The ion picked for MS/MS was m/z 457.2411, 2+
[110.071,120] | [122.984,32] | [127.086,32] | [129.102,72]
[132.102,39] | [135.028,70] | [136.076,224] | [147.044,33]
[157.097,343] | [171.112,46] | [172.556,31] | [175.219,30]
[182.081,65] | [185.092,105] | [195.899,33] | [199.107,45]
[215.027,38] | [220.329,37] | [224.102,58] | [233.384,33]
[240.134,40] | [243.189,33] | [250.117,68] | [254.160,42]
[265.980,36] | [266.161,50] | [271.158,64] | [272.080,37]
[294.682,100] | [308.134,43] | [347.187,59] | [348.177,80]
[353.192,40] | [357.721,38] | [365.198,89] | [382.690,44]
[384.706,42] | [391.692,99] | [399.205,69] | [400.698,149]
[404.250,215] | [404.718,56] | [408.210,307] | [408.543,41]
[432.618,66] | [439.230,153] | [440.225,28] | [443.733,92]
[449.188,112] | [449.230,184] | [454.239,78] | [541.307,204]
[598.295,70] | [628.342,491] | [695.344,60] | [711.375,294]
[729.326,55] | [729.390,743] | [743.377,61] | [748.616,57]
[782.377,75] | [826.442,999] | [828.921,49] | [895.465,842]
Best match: SPTSHKGSL
Conf.: 99%
Elemental formula: C38H64N12O14
Calculated mass: 912.4665 Da
Precursor mass error: +1.3 ppm
Intensity explained: 54%
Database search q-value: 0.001
From protein: E3 ubiquitin-protein ligase HERC2 (HERC2, O95714)
Protein's organism: Homo sapiens
Order not fixed by the main ion series: K6-G7
Peak identities:
[110.071,120] imm(H) | [122.984,32] unknown | [127.086,32] unknown | [129.102,72] unknown
[132.102,39] y1 | [135.028,70] unknown | [136.076,224] unknown | [147.044,33] unknown
[157.097,343] a2 | [171.112,46] internal PT-CO | [172.556,31] unknown | [175.219,30] unknown
[182.081,65] unknown | [185.092,105] b2 | [195.899,33] unknown | [199.107,45] internal PT
[215.027,38] unknown | [220.329,37] unknown | [224.102,58] unknown | [233.384,33] unknown
[240.134,40] unknown | [243.189,33] unknown | [250.117,68] unknown | [254.160,42] unknown
[265.980,36] unknown | [266.161,50] internal HK | [271.158,64] y5++ | [272.080,37] unknown
[294.682,100] unknown | [308.134,43] unknown | [347.187,59] unknown | [348.177,80] b7++
[353.192,40] internal SHK | [357.721,38] unknown | [365.198,89] y7++ | [382.690,44] b8-H2O++
[384.706,42] unknown | [391.692,99] b8++ | [399.205,69] unknown | [400.698,149] unknown
[404.250,215] y4 | [404.718,56] y8-H2O++ | [408.210,307] unknown | [408.543,41] unknown
[432.618,66] unknown | [439.230,153] unknown | [440.225,28] unknown | [443.733,92] unknown
[449.188,112] unknown | [449.230,184] unknown | [454.239,78] internal TSHK | [541.307,204] y5
[598.295,70] unknown | [628.342,491] y6 | [695.344,60] b7 | [711.375,294] y7-H2O
[729.326,55] unknown | [729.390,743] y7 | [743.377,61] unknown | [748.616,57] unknown
[782.377,75] b8 | [826.442,999] y8 | [828.921,49] unknown | [895.465,842] unknown

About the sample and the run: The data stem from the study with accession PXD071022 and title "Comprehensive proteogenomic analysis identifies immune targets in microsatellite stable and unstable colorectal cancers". The material is from Homo sapiens. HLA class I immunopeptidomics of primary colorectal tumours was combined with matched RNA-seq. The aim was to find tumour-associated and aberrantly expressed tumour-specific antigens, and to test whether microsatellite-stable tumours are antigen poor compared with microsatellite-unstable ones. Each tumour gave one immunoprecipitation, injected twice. The sample: material: primary tumor tissue (colon); clinical group: colorectal adenocarcinoma; extract: HLA class I peptides (W6/32 immunoprecipitation). Prep note: protease digestion skipped. The mass spectrometer was Orbitrap Ascend.